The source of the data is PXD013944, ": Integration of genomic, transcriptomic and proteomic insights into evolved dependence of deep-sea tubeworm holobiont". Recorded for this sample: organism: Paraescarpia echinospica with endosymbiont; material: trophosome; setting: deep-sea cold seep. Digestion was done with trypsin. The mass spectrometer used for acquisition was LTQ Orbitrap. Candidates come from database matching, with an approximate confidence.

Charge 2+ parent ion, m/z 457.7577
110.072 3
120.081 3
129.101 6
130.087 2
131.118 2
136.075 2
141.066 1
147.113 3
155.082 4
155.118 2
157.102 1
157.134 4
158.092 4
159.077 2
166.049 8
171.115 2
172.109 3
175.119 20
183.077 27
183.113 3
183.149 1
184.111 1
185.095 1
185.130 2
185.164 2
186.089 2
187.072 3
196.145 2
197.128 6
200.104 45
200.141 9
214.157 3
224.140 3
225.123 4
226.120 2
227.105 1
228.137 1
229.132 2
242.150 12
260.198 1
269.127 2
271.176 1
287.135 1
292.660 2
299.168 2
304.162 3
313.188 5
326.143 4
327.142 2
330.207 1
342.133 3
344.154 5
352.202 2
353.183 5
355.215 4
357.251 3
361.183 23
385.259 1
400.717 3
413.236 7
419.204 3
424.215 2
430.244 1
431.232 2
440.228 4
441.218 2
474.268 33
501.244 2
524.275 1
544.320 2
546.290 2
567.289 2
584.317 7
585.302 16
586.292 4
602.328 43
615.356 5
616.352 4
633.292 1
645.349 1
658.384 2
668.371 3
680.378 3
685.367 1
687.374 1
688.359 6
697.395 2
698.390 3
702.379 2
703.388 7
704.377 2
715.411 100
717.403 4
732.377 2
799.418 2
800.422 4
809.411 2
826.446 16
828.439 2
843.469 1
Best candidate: AQLQLGER
How sure: high, 99%
Mods: none
Calculated monoisotopic mass: 913.4981 Da
Mass error: +3.0 ppm
Cleavages seen: 7 of 7
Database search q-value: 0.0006
Observed mass: 913.501 Da
Peaks accounted for:
- y6, 715.411
- b2, 200.104
- y5, 602.328
- y4, 474.268
- b2-NH3, 183.077
- y3, 361.183
- y1, 175.119
- y7-NH3, 826.446
- y5-NH3, 585.302
- int QL, 242.150
- y7-H2O++, 413.236
- y5-H2O, 584.317
- b3, 313.188
- y3-NH3, 344.154
- y1-NH3, 158.092
- int QL-CO, 214.157
- y2, 304.162
- a2, 172.109
- y6-NH3, 698.390
- int GE, 187.072
- y5-H2O++, 292.660
- int GE-CO, 159.077
- y6-H2O, 697.395
- int LG, 171.115
- y2-NH3, 287.135
- y7, 843.469
Apparently also in the isolation window: AGGLAIGQAR [z=2] - b3 186.089, y5 544.320, y6 615.356, b8 668.371